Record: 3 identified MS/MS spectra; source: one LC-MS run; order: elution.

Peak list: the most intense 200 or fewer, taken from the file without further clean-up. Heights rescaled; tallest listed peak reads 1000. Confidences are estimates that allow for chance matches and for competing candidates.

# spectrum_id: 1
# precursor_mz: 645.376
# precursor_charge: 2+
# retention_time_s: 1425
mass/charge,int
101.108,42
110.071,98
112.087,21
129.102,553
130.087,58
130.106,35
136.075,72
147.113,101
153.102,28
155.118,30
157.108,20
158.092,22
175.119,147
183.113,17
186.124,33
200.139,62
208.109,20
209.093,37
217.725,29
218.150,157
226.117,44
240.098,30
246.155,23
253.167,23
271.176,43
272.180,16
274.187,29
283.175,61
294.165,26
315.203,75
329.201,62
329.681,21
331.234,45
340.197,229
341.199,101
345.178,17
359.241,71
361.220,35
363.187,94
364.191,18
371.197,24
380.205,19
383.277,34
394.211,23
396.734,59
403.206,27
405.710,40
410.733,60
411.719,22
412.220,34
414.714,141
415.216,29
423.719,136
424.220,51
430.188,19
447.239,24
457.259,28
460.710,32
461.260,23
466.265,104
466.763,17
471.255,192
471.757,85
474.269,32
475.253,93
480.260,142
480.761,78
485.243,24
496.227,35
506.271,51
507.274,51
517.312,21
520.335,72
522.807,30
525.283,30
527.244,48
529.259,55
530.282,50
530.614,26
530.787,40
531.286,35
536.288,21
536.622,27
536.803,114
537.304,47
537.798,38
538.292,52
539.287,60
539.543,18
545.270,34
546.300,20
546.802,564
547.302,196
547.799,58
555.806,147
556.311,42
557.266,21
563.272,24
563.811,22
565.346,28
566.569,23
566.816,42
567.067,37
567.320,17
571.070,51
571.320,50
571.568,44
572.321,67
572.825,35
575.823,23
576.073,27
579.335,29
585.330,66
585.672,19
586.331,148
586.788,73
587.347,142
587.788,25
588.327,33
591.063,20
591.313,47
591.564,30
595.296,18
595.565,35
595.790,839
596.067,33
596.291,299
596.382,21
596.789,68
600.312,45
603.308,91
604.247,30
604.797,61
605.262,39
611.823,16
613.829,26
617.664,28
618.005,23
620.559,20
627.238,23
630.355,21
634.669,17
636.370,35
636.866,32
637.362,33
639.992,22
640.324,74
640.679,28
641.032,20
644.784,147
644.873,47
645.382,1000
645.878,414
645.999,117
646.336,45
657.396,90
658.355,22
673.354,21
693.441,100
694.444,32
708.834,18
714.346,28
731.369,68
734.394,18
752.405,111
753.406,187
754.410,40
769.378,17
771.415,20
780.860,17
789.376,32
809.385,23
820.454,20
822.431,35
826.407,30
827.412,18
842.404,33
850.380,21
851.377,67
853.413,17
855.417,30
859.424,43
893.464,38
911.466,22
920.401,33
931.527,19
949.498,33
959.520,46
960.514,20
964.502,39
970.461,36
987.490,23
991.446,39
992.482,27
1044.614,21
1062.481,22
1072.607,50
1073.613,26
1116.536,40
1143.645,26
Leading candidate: RGHGHLTSLLAK
Assignment confidence: 0.90
Also possible: none
Source protein: Ubinuclein-1 (Ubn1, Q4G0F8) | Stretches of unproven order: R1-H5
Assigned peaks:
ion	m/z
y1-H2O	129.102
b9-H2O^2	471.255
y2	218.150
b9^2	480.260
b8-H2O^2	414.714
b8^2	423.719
b10^2	536.803
y1	147.113
Imm-H	110.071
b9-H2O^2+i	471.757
b9^2+i	480.761
b11^2	572.321
y2-H2O	200.139
y1-NH3	130.087
b8^2+i	424.220
b10	1072.607
b10^2+i	537.304
b9	959.520
y3	331.234
Imm-K	101.108
y1-H2O+i	130.106
b11^2+i	572.825
prec-H2O^2	636.370
b5	545.270
prec-H2O^2+2i	637.362
prec-H2O^2+i	636.866
b8-H2O^2+i	415.216
b11	1143.645
b10+i	1073.613
b7-H2O^2	371.197
b11-NH3^2	563.811
b6	658.355
b6^2	329.681
a6	630.355
Imm-R-NH3	112.087
b9+i	960.514
b7^2	380.205
Likely interfering peptide: LLRHHYEQQQEDLAR (3+), giving y1 175.119, y2 246.155, y3 359.241, b3 383.277, y4 474.269, b4 520.335, y5 603.308, b5 657.396, y6 731.369, b6 820.454, y7 859.424, b7 949.498, y8 987.490

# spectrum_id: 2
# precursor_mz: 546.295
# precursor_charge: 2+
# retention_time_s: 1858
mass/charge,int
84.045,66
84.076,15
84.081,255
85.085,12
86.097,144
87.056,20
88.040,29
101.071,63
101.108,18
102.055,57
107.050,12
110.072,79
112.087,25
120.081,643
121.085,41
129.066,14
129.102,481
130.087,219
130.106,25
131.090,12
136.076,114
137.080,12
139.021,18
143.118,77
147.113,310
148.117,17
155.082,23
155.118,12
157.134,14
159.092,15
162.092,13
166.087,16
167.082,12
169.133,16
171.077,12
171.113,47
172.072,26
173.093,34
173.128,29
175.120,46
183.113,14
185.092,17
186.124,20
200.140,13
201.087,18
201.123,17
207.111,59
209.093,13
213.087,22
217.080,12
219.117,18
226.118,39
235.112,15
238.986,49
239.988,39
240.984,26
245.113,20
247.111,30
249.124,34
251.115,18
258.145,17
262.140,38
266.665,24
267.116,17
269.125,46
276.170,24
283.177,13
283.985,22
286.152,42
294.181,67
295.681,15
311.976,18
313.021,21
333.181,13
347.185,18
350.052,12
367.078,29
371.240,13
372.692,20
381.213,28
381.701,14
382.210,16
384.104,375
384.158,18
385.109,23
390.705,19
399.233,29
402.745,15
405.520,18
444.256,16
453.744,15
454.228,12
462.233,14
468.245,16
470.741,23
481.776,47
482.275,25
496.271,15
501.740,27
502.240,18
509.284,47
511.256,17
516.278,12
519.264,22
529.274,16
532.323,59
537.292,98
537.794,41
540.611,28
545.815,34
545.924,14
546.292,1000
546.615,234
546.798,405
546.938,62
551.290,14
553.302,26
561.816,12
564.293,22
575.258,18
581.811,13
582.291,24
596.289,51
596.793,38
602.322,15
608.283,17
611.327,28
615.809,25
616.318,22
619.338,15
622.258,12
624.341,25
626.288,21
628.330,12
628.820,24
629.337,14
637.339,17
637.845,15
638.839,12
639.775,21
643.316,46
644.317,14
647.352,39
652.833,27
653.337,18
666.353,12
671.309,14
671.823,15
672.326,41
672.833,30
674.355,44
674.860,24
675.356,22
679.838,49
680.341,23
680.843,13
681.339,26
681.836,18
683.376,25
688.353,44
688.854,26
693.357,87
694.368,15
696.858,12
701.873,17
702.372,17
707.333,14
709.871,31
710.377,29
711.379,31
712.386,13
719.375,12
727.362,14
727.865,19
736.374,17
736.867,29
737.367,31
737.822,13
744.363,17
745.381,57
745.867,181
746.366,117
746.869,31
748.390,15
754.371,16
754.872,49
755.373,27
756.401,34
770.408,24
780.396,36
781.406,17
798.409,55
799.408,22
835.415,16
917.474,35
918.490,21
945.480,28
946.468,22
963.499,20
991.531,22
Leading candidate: ERIPGASSFK
Assignment confidence: 0.99
Also possible: none
Source protein: Protein PML (Pml, Q60953) | Stretches of unproven order: P4-G5
Assigned peaks:
ion	m/z
prec^2	546.292
Imm-F	120.081
y1-H2O	129.102
prec^2+i	546.798
y1	147.113
Imm-K-NH3	84.081
y1-NH3	130.087
Imm-L/I	86.097
prec-H2O^2	537.292
y7	693.357
y2	294.181
Imm-E-H2O	84.045
a1	102.055
b8	798.409
y9^2	481.776
b2-NH3	269.125
b2	286.152
Imm-F+i	121.085
prec-H2O^2+i	537.794
internal PGA	226.118
b8-H2O	780.396
b7	711.379
b3	399.233
b9	945.480
y3	381.213
b5	553.302
y9^2+i	482.275
b6	624.341
y1-H2O+i	130.106
Imm-R-NH3	112.087
y2-H2O	276.170
b8+i	799.408
b8-H2O^2	390.705
Imm-K	101.108
y7^2	347.185
b8-H2O+i	781.406
y1+i	148.117
y4	468.245
b3-NH3	382.210
a3	371.240
b7+i	712.386
Imm-K-NH3+i	85.085
y1-NH3+i	131.090

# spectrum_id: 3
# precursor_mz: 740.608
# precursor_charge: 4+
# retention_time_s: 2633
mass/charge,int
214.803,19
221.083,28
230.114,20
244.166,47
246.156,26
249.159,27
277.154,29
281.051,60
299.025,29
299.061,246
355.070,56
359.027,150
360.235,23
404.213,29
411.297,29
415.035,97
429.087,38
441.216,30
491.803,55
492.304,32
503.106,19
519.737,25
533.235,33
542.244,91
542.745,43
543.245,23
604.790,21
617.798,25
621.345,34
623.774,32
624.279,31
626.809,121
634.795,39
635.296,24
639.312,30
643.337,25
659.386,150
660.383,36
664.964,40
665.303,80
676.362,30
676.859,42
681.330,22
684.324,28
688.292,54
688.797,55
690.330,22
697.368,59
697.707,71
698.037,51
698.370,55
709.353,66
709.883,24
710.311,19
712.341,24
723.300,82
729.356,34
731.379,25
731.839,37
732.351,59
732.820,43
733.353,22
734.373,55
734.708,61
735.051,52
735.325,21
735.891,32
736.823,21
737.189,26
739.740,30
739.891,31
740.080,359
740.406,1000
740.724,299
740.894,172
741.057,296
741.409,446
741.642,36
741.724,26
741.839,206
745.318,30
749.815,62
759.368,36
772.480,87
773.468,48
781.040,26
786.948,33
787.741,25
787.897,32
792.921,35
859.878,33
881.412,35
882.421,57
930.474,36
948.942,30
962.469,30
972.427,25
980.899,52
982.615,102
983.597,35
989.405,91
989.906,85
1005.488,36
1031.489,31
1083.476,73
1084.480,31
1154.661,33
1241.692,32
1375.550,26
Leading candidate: LSRHGSGADSDYENTQSGDPLLGLEGKR
Assignment confidence: 0.90
Also possible: none
Source protein: ARF GTPase-activating protein GIT1 (Git1, Q68FF6) | Stretches of unproven order: S2-D9, S10-D11, T15-Q16, G18-D19, P20-L21, G23-E25, G26-R28
Assigned peaks:
ion	m/z
y6	659.386
y9	982.615
b11^2	542.244
b19^2	989.405
y7	772.480
b19^2+i	989.906
b11	1083.476
b13^2+i	688.797
y9^2	491.803
b13^2	688.292
b19-NH3^2	980.899
b11^2+i	542.745
y13-NH3^2	676.859
y17-NH3^2	930.474
b9	881.412
y15^2	792.921
y12^2	621.345
y11	1154.661
b11-H2O^2	533.235
b16^2	859.878
y14^2	735.891
b12^2	623.774
y12	1241.692
y9^2+i	492.304
y19-NH3^2	1031.489
b12^2+i	624.279
b11+i	1084.480
b14^2	745.318
b9^2	441.216
y13-H2O^2	676.362
y27^4	712.341
b11^2+2i	543.245
y3	360.235

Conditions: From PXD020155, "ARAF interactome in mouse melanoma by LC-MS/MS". The sample comes from Mus musculus. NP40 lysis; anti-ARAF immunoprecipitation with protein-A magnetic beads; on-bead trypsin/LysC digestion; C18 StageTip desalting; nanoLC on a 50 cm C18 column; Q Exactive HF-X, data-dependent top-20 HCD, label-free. Sample details: strain: NRAS-mutated mouse melanoma cells; material: cultured melanoma cells; medium: HAM F-12 with 10% fetal bovine serum; extract: anti-ARAF immunoprecipitation, on-bead tryptic digest. Protease for the digest: trypsin. For these measurements the instrument was Q Exactive HF-X and fragmentation was done by HCD.